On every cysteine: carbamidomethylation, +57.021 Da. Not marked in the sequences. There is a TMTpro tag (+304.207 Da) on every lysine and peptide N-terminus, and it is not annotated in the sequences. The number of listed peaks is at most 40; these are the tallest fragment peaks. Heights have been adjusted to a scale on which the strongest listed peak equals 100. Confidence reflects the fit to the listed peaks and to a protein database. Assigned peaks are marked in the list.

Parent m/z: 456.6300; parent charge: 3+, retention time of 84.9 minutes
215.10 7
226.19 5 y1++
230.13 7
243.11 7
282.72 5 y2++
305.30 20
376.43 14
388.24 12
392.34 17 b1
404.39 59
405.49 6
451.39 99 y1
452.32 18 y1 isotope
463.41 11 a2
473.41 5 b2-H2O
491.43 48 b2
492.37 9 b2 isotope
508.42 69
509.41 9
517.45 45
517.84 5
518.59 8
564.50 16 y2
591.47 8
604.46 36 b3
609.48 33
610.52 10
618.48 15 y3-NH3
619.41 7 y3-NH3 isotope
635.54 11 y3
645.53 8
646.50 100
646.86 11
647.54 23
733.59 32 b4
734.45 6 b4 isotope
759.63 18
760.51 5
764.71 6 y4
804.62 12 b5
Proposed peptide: SVIEALK
Match probability: 95%
Explained intensity: 43%
Backbone bonds with an ion: 6 of 6
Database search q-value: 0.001
Protein match: Ribosome-recycling factor, mitochondrial (MRRF, Q96E11)
Location: 94-100
Protein's organism: Homo sapiens
Neutral mass: 1366.868 Da
Order not fixed by the main ion series: none

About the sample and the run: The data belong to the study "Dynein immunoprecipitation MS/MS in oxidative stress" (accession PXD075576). Taxonomy: Homo sapiens. The digestion used trypsin. The instrument in this experiment was Orbitrap Eclipse; ions were fragmented by HCD. MS2 resolution: low (0.5 m/z tolerance).